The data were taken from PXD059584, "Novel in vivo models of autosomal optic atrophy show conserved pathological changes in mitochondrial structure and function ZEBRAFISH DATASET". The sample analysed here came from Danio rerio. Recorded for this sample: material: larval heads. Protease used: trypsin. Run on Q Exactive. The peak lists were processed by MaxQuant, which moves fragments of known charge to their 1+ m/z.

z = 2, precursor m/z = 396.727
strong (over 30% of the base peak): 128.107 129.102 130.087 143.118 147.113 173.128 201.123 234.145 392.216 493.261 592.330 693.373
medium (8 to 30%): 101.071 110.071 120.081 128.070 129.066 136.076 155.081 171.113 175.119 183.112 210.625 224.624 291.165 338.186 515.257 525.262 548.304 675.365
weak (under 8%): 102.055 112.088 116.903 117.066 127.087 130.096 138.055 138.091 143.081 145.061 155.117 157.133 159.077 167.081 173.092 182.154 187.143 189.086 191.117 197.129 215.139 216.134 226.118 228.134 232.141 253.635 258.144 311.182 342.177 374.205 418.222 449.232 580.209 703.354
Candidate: VTVTTGSK [near certain, 99%]
Modified residues: none | Chemical formula: C33H61N9O13 | Calculated mass: 791.4389 Da | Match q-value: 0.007 | Protein: Fatty acid binding protein 1-B.1 (fabp1b.1, Q4VBT1) | Taxon: Danio rerio | Measured neutral mass: 791.439 Da | Order taken from the database: none
Matched peaks: internal-GS-CO at 117.066, y(1)-H2O at 129.102, y(1)-NH3 at 130.087, internal-GS at 145.061, y(1) at 147.113, internal-TG at 159.077, a(2) at 173.128, b(2)-H2O at 183.112, b(2) at 201.123, y(2)-H2O at 216.134, y(2) at 234.145, y(3) at 291.165, y(7)-H2O++ at 338.186, y(4)-H2O at 374.205, y(4) at 392.216, y(5) at 493.261, y(6) at 592.330, y(7)-H2O at 675.365, y(7) at 693.373